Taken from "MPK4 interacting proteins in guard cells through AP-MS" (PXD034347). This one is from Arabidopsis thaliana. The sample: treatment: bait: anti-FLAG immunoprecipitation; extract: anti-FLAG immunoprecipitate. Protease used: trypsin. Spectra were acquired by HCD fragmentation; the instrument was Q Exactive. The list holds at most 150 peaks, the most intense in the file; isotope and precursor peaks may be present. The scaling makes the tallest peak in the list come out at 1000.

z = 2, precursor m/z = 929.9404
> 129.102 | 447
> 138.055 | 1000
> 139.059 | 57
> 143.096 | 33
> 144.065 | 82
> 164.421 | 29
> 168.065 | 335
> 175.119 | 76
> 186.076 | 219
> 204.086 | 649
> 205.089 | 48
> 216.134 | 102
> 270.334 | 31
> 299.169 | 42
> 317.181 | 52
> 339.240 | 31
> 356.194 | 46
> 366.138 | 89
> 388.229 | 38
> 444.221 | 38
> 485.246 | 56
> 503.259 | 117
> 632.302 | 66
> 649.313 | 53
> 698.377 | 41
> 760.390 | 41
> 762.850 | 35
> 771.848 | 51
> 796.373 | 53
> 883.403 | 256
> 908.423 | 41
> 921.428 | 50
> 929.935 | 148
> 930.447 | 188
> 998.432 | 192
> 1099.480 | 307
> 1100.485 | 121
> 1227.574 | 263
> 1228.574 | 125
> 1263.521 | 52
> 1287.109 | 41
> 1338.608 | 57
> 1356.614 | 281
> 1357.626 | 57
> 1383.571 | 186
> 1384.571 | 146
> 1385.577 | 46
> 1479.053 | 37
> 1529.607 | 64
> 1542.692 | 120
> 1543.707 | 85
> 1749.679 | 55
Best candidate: TSKWEKTDSFSC(+71.04)NVR (0.75); alternatively none of these (0.25)
Peak annotations:
m/z 175.119: y1
m/z 388.229: y3
m/z 649.313: y5
m/z 796.373: y6
m/z 883.403: y7
m/z 998.432: y8
m/z 1099.480: y9
m/z 1227.574: y10
m/z 1356.614: y11
m/z 1542.692: y12
m/z 771.848: y12^2
m/z 317.181: b3
m/z 503.259: b4
m/z 632.302: b5
m/z 760.390: b6
m/z 1338.608: y11-H2O
m/z 762.850: y12-H2O^2
m/z 299.169: b3-H2O
m/z 485.246: b4-H2O
m/z 921.428: prec-NH3^2
m/z 929.935: prec^2
m/z 444.221: internal KWE
m/z 1100.485: y9+i
m/z 1228.574: y10+i
m/z 1357.626: y11+i
m/z 1543.707: y12+i